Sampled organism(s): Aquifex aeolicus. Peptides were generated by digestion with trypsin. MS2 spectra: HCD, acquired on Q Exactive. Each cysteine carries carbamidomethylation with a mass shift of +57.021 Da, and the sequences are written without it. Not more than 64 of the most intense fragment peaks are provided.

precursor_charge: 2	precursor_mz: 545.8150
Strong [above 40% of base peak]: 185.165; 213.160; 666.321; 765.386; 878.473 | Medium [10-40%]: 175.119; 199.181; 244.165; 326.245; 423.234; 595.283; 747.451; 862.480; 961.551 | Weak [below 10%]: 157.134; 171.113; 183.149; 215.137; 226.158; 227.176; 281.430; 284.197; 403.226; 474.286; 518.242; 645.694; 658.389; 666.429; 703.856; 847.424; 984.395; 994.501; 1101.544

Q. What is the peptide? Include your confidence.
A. VLLVAGDTFR - firm

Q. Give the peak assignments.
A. y1 = 175.119, y3 = 423.234, y5 = 595.283, y6 = 666.321, y7 = 765.386, y8 = 878.473, b2 = 213.160, b3 = 326.245, a2 = 185.165, int. VA = 171.113, int. LL-CO = 199.181, int. LL = 227.176, int. LVA = 284.197

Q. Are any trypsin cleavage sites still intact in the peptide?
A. No.

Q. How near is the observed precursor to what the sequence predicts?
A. A theoretical m/z of 545.8164 puts the error at -2.6 ppm.

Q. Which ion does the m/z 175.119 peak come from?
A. The identity of the m/z 175.119 peak is y1: the last residue (R), charge 1+.